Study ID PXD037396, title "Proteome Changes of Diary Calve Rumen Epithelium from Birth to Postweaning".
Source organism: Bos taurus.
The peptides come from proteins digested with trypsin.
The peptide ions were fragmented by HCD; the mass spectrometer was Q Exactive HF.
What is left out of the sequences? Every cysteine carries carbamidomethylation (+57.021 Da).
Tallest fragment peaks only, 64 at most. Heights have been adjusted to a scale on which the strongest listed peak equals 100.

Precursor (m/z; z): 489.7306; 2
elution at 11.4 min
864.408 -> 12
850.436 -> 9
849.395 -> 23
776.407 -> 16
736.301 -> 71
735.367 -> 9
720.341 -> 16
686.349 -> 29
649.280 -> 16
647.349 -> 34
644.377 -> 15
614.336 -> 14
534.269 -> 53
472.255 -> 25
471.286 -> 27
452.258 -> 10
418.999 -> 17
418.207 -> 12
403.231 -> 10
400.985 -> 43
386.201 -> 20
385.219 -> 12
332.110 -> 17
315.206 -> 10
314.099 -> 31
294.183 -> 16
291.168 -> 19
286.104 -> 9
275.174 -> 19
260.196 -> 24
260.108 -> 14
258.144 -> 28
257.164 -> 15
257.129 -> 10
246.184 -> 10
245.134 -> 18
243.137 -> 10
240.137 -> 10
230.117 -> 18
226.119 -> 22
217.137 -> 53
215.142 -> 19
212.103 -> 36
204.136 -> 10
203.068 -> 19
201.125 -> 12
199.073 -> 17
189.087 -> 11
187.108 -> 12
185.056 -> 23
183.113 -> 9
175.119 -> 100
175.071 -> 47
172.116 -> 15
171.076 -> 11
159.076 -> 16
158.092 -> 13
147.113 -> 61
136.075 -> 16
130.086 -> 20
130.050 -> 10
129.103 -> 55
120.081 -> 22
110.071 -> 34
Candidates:
* DSEIMQQK, probability 99%
Modifications: none
Formula: C39H67N11O16S
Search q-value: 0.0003
Fragment annotation: 129.103 = y1-H2O | 130.086 = y1-NH3 | 147.113 = y1 | 175.071 = a2 | 185.056 = b2-H2O | 203.068 = b2 | 257.164 = y2-H2O | 258.144 = y2-NH3 | 275.174 = y2 | 314.099 = b3-H2O | 332.110 = b3 | 385.219 = y3-H2O | 386.201 = y3-NH3 | 403.231 = y3 | 534.269 = y4 | 647.349 = y5 | 776.407 = y6